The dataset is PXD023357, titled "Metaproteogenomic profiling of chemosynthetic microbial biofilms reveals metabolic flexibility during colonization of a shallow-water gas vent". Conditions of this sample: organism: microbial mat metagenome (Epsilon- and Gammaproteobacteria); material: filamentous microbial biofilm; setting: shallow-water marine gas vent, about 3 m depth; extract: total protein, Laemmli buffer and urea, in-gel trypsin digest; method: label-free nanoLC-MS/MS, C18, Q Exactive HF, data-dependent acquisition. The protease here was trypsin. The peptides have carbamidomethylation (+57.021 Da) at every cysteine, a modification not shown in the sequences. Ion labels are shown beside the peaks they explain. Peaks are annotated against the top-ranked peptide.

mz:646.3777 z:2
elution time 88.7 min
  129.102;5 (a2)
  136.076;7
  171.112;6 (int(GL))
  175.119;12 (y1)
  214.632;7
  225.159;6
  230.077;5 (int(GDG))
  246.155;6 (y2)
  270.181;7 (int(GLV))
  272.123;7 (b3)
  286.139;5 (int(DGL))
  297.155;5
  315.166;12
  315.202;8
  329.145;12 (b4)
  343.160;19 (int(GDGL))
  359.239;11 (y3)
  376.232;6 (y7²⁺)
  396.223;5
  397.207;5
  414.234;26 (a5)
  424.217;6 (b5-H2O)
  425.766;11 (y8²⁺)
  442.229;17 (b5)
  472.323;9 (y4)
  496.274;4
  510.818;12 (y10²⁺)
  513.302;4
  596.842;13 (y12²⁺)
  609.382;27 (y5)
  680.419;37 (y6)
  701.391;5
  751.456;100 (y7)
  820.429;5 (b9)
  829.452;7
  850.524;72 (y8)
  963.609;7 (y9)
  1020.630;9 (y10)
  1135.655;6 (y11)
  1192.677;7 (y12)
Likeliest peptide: VGDGLVAAHIIAR, 75% / VGDGIVAAHIIAR, 25%
Mass alone cannot separate the I and L versions.